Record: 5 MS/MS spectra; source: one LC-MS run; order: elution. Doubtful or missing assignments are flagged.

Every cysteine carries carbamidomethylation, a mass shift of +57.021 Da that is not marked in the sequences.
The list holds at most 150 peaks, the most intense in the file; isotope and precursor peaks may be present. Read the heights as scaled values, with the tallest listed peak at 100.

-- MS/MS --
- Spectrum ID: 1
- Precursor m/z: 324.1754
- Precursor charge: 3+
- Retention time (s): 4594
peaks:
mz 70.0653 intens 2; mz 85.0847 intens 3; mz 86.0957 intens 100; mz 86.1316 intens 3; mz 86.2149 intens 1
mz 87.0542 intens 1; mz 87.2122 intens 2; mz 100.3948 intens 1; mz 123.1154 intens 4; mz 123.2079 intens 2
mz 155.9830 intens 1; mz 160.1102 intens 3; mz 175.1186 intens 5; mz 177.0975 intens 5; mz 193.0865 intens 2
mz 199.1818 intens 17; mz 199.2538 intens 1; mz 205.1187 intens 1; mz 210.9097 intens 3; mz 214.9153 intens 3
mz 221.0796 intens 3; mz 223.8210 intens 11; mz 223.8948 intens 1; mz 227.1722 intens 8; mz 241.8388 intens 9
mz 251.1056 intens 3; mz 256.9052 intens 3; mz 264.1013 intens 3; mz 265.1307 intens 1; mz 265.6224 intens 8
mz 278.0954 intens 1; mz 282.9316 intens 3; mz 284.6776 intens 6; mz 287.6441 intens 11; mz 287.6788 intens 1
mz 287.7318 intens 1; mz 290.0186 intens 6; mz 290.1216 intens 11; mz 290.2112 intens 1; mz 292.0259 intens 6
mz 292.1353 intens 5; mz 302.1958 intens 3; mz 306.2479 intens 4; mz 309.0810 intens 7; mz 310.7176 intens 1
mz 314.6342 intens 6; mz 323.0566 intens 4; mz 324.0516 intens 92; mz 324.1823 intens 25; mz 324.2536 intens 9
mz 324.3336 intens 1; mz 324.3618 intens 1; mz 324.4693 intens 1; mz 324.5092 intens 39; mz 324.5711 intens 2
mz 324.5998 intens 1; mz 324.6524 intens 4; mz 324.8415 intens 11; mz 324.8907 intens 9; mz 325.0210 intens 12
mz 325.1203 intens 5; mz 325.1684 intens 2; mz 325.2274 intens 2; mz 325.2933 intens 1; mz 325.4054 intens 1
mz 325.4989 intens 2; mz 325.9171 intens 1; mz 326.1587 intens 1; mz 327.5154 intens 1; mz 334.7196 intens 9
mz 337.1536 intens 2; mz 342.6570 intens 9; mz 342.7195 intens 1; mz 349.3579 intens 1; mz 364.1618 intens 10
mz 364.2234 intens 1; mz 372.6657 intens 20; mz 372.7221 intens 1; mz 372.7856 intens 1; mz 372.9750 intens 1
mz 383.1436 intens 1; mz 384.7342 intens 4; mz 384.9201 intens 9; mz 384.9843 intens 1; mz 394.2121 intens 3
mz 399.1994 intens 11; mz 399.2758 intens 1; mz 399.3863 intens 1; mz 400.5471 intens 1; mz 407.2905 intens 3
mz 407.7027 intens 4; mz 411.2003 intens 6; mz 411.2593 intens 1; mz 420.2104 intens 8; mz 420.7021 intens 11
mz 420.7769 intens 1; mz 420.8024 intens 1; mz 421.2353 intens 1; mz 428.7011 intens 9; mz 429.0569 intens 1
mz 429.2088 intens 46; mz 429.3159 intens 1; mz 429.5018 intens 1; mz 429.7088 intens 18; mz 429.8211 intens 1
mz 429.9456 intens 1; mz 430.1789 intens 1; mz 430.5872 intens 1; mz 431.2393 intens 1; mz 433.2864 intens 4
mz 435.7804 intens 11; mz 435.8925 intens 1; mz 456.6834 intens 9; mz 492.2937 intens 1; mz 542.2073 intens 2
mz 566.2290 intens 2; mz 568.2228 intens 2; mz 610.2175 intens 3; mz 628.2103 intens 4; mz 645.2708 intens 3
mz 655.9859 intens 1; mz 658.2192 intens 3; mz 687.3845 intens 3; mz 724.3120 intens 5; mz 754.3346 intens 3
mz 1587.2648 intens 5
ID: LLVDGFLR, carrying a calcium ion in place of two protons (+37.947 Da) at an undetermined site (0.65)
Observed mass: 969.504 Da
Ion assignments: 86.0957 is imm. L/I | 175.1186 is y1 | 199.1818 is a2 | 227.1722 is b2 | 364.1618 is y6-NH3++ | 372.6657 is y6++ | 420.2104 is y7-H2O++ | 420.7021 is y7-NH3++ | 429.2088 is y7++ | 429.7088 is y7++ M+1 | 492.2937 is y4 | 645.2708 is y5

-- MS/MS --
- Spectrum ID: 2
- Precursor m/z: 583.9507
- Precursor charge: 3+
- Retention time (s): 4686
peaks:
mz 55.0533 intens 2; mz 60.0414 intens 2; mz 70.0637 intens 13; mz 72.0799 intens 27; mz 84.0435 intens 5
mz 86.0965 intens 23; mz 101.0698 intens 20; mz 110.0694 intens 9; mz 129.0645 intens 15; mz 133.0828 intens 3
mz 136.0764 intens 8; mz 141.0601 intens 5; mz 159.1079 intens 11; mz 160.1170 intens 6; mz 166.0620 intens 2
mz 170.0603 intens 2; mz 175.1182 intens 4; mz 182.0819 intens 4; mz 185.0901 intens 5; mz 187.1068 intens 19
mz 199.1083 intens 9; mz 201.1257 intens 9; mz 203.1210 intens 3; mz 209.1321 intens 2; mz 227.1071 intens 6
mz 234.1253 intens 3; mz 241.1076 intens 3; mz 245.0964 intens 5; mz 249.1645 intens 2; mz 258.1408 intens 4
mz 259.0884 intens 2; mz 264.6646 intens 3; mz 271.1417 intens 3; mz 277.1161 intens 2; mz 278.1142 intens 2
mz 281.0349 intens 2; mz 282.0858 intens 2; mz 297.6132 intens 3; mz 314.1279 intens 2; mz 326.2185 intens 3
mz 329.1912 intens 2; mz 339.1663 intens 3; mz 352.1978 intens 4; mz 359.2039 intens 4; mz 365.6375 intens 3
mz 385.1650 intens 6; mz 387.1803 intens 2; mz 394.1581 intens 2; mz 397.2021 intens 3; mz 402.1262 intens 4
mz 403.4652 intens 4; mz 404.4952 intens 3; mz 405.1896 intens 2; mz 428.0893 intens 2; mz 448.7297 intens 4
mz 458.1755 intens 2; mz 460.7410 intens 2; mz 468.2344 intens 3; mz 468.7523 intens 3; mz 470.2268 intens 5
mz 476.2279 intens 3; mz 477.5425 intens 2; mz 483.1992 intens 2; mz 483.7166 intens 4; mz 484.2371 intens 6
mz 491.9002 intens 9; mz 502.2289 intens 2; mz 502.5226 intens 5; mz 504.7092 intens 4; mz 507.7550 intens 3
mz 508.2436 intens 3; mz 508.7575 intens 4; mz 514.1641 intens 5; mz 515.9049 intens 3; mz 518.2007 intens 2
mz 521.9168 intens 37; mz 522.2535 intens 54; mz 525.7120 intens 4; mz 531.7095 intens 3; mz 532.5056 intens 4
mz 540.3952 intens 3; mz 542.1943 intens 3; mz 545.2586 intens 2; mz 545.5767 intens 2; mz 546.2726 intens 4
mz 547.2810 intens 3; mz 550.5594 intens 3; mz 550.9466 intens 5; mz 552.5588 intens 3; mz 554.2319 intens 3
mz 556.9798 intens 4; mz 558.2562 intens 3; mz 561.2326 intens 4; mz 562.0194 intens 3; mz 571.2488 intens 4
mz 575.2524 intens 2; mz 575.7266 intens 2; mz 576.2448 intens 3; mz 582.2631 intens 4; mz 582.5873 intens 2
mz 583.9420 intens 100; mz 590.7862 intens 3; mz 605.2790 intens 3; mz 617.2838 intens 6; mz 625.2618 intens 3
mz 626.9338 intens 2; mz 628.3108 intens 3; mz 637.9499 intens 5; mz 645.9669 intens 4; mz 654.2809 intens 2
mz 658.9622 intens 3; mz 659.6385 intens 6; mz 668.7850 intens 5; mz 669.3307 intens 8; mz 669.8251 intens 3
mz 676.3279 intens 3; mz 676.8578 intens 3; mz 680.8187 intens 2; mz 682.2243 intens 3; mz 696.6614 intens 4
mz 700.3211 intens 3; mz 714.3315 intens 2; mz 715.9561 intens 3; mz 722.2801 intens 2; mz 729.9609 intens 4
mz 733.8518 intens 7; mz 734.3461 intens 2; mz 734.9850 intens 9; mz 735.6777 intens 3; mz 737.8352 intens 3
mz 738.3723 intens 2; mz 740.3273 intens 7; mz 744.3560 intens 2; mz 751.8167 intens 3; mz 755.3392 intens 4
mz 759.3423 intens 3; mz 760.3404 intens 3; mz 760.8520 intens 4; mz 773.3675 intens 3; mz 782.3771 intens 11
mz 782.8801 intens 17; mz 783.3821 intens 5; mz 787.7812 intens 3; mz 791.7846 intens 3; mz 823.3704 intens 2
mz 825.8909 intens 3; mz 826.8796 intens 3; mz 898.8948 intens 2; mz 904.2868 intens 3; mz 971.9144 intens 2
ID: VSPEAVLQWTEEPSR with a sodium ion in place of a proton (+21.982 Da) (unlocalised) (0.90)
Observed mass: 1748.830 Da
Ion assignments: 70.0637 is imm. P | 72.0799 is imm. V | 84.0435 is imm. E-H2O | 86.0965 is imm. L/I | 101.0698 is imm. Q | 175.1182 is y1 | 187.1068 is b2 | 359.2039 is y3 | 470.2268 is y4-H2O | 484.2371 is b5 | 521.9168 is y13+++ | 522.2535 is y13+++ M+1 | 669.3307 is y11++ | 733.8518 is y12++ | 740.3273 is y6 | 773.3675 is y13-H2O++ | 782.3771 is y13++ | 782.8801 is y13++ M+1 | 783.3821 is y13++ M+2 | 825.8909 is y14++

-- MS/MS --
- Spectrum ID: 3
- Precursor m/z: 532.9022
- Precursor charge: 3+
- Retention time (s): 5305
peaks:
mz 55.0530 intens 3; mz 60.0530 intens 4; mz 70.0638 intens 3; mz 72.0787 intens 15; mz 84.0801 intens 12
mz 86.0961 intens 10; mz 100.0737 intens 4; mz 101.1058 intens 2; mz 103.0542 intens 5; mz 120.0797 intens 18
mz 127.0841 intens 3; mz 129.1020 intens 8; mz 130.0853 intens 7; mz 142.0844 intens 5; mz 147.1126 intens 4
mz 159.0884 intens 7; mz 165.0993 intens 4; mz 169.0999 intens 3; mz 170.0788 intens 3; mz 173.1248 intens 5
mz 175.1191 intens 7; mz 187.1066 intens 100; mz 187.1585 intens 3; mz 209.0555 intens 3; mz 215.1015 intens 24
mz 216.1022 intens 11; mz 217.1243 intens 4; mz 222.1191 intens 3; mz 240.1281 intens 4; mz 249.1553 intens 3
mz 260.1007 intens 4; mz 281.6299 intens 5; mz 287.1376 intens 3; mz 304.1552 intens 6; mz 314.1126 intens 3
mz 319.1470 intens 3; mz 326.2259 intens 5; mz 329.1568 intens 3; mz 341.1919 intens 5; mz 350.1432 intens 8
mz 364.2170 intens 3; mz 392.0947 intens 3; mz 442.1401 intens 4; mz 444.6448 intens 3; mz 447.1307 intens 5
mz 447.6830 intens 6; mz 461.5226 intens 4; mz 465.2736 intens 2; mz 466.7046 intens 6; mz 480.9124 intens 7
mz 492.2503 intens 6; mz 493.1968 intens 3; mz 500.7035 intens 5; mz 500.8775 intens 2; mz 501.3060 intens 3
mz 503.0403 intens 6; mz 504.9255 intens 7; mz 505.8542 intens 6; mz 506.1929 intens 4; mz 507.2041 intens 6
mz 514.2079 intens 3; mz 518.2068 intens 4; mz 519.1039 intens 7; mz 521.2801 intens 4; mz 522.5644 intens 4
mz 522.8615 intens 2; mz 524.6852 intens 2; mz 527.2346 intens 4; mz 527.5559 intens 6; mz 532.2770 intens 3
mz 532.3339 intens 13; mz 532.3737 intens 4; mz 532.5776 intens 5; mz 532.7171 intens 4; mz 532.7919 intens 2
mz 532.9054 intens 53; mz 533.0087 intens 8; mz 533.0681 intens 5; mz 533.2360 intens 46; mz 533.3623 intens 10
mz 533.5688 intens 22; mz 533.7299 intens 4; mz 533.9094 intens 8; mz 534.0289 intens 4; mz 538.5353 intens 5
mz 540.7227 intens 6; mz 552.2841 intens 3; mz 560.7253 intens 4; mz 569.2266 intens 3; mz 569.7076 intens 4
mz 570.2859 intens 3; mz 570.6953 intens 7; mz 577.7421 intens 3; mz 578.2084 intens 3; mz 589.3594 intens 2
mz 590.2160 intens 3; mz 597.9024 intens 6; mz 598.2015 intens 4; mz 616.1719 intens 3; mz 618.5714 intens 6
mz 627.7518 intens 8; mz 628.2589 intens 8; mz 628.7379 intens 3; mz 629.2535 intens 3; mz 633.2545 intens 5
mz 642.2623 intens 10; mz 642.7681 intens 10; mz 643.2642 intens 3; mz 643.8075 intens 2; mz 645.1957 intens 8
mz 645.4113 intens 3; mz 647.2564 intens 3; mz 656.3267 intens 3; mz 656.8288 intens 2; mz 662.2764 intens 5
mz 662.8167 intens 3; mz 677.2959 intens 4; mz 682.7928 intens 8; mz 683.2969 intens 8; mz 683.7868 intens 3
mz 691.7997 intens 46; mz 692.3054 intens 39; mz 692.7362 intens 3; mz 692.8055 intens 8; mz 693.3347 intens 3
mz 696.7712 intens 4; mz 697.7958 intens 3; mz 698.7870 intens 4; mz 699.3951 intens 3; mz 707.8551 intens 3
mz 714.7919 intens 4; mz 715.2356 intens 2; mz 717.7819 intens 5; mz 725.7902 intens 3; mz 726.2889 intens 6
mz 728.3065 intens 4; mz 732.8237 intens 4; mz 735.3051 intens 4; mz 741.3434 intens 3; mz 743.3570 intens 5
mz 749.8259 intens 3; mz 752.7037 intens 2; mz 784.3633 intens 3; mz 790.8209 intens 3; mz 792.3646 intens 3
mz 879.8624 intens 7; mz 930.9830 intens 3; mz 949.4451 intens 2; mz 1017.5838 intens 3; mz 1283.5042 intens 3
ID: no peptide assigned
Observed mass: 1595.685 Da

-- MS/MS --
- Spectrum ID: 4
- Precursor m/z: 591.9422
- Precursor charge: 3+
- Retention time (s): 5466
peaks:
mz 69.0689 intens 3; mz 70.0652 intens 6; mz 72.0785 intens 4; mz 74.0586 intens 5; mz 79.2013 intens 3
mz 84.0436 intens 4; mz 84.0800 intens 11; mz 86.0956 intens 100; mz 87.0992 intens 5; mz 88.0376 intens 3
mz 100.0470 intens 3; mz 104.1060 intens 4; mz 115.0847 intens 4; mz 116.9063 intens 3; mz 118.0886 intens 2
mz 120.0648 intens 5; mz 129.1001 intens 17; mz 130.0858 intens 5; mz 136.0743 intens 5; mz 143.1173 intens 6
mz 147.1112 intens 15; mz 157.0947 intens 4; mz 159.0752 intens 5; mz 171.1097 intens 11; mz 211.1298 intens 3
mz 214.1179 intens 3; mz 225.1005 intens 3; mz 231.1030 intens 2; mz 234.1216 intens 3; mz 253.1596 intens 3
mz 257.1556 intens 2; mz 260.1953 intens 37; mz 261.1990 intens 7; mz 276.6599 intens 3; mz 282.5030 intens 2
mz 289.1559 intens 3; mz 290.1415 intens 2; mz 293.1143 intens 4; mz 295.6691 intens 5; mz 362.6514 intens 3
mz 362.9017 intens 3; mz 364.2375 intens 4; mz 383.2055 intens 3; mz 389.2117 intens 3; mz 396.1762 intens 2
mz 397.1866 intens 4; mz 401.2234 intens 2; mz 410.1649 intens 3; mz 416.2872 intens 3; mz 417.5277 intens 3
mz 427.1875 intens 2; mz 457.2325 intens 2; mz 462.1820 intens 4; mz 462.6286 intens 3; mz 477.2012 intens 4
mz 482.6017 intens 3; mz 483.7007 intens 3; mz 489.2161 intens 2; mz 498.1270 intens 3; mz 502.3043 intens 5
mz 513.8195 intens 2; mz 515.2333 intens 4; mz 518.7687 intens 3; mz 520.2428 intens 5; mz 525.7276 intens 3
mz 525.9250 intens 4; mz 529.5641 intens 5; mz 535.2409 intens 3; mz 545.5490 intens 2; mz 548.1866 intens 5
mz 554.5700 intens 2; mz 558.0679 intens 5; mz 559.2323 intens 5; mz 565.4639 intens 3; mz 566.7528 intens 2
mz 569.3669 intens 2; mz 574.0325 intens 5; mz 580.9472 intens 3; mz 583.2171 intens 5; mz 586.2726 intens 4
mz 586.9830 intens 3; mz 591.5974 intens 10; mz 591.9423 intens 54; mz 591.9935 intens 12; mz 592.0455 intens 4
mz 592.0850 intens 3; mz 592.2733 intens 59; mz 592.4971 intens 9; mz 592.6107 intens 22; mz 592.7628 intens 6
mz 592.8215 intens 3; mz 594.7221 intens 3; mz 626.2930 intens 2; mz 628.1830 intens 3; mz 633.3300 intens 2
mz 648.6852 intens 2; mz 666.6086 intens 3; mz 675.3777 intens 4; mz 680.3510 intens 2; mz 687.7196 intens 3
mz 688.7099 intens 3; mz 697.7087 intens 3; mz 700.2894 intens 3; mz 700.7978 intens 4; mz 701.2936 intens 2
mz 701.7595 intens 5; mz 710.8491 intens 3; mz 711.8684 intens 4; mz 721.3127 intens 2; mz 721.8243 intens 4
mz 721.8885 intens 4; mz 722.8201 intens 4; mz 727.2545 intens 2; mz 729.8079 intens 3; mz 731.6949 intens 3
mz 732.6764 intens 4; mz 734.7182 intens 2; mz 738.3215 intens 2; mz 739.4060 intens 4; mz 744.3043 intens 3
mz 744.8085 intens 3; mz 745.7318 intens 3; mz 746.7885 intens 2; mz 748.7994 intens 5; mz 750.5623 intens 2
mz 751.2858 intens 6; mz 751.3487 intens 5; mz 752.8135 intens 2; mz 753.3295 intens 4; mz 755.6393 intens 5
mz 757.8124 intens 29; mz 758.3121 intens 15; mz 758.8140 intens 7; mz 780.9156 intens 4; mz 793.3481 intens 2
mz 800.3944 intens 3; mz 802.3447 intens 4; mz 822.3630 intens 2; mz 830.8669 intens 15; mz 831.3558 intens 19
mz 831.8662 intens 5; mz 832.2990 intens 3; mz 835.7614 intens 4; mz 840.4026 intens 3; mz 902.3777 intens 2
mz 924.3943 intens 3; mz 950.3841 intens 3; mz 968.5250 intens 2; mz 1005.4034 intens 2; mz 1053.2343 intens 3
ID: unidentified
Observed mass: 1772.805 Da

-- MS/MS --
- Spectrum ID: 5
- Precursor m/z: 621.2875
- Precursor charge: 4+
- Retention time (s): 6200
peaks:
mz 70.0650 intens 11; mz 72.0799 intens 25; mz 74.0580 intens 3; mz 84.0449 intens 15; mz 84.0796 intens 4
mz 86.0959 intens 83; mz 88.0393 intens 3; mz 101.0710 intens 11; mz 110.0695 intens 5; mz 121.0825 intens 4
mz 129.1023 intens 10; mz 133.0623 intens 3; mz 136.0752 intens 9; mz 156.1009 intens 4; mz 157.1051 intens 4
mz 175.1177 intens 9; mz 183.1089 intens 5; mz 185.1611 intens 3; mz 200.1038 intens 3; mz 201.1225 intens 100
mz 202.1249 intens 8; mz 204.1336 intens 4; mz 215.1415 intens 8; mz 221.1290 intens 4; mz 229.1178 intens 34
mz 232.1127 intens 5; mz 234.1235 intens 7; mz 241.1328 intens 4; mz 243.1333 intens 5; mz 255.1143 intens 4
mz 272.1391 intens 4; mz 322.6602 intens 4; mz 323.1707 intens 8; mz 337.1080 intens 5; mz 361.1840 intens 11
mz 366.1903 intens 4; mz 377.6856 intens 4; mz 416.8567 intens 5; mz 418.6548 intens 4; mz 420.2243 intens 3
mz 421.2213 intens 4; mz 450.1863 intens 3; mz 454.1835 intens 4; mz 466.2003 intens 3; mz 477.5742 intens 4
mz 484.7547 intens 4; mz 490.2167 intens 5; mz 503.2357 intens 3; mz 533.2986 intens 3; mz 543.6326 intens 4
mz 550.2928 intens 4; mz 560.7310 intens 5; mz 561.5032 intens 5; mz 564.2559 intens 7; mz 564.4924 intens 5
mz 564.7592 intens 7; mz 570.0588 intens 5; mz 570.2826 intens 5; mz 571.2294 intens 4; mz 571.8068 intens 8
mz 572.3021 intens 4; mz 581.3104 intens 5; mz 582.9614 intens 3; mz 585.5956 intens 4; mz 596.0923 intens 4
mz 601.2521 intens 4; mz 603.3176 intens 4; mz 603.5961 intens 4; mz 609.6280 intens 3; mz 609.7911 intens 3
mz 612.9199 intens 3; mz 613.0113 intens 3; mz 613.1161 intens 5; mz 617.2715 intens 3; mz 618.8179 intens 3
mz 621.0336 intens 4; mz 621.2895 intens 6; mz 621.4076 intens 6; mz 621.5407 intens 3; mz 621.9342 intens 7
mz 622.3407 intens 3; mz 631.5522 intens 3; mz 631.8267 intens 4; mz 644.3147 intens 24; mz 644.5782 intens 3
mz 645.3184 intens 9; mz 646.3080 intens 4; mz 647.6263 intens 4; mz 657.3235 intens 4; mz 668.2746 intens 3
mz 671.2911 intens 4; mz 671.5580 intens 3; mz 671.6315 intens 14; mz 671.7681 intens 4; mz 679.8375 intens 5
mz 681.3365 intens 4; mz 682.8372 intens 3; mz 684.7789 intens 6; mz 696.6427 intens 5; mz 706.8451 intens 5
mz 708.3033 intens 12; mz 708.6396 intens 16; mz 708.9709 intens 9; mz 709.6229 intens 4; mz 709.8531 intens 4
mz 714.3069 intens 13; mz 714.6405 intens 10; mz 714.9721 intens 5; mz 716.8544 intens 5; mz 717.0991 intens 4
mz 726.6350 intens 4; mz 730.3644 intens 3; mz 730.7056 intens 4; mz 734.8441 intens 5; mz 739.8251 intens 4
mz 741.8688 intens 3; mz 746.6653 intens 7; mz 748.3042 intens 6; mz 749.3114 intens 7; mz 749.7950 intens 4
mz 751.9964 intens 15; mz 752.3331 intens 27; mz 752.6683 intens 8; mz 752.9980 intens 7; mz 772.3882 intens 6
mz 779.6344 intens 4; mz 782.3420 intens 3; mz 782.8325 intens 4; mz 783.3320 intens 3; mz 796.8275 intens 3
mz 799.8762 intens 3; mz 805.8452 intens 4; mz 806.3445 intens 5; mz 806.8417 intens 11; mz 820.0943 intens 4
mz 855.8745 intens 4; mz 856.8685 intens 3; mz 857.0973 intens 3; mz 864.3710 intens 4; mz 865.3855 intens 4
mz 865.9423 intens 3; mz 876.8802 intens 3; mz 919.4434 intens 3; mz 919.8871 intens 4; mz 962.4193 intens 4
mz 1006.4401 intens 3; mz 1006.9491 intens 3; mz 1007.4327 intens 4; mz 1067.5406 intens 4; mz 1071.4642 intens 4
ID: DIIEADAFIHVGEDFQPWADR and a potassium ion in place of a proton (+37.956 Da), position not fixed by the fragments (0.30)
Observed mass: 2481.121 Da
Ion assignments: 70.0650 is imm. P | 72.0799 is imm. V | 84.0449 is imm. E-H2O | 86.0959 is imm. L/I | 88.0393 is a1 | 101.0710 is imm. Q | 110.0695 is imm. H | 175.1177 is y1 | 201.1225 is a2 | 202.1249 is a2 M+1 | 229.1178 is b2 | 243.1333 is IE internal | 272.1391 is y2-H2O | 322.6602 is y5++ | 361.1840 is y3 | 377.6856 is y6-H2O++ | 564.2559 is y19++++ | 585.5956 is y14+++ | 644.3147 is y5 | 645.3184 is y5 M+1 | 647.6263 is y16+++ | 671.2911 is y17+++ | 714.3069 is y18+++ | 714.6405 is y18+++ M+1 | 714.9721 is y18+++ M+2 | 751.9964 is y19+++ | 752.3331 is y19+++ M+1 | 752.6683 is y19+++ M+2 | 752.9980 is y19+++ M+3 | 772.3882 is y6 | 782.3420 is b14++ | 855.8745 is b15++ | 919.4434 is y7 | 919.8871 is b16++ | 962.4193 is y16-NH3++ | 1006.4401 is y17++ | 1006.9491 is y17++ M+1

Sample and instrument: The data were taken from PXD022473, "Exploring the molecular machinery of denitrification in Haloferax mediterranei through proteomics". This sample is of Haloferax mediterranei ATCC 33500 origin. Recorded for this sample: strain: R-4 (ATCC 33500); material: membrane fraction (detergent micelles); genotype: wild type; treatment: anaerobic with 50 mM nitrate (denitrifying); time: 6 days anaerobic incubation; medium: 20% salt water with 0.5% yeast extract; extract: Triton X-100 solubilised membrane proteins; method: reversed-phase peptide LC, positive ESI QTOF, Auto MS/MS. Digest: trypsin. The fragments were produced by CID.